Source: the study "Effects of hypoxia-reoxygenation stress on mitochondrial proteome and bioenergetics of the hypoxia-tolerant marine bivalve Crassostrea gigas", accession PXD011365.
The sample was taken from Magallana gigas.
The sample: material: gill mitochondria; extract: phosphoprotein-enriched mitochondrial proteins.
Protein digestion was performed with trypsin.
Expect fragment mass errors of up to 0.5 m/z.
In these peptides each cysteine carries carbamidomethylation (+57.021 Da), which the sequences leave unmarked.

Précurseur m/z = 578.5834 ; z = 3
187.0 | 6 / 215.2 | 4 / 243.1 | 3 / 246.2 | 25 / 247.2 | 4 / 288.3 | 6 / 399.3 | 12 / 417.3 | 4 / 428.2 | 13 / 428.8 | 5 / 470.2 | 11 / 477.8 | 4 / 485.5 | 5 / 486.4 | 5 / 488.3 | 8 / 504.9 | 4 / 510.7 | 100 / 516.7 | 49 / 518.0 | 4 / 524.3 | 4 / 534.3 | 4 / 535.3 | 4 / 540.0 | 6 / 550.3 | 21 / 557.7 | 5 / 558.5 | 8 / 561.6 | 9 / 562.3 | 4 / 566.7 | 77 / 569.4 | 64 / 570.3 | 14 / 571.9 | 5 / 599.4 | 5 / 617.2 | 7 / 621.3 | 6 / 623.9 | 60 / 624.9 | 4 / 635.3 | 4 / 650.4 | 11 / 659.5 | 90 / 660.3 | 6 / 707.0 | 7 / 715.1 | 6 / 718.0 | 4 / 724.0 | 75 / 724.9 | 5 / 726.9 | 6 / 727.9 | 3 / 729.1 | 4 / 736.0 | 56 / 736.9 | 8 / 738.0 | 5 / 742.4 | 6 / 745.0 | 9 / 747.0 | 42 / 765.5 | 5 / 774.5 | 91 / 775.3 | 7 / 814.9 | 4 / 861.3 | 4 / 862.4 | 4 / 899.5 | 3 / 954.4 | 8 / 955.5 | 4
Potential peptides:
  DATEAFEDVGHSNDAR	very strong, 99%
Modified residues: none
Precursor mass error: -0.3 ppm
Matched intensity: 53%
Order not shown by the fragments: D1-A2, E7-D8, V9-D14, A15-R16
Fragment ions: 187.0 -> b2, 246.2 -> y2, 288.3 -> b3, 399.3 -> b4-H2O, 417.3 -> b4, 428.2 -> y8^2, 470.2 -> b5-H2O, 488.3 -> b5, 516.7 -> y14^3, 550.3 -> y10^2, 617.2 -> b6-H2O, 623.9 -> y11^2, 635.3 -> b6, 650.4 -> y12-H2O^2, 659.5 -> y12^2, 724.0 -> y13^2, 736.0 -> b14-H2O^2, 745.0 -> b14^2, 774.5 -> y14^2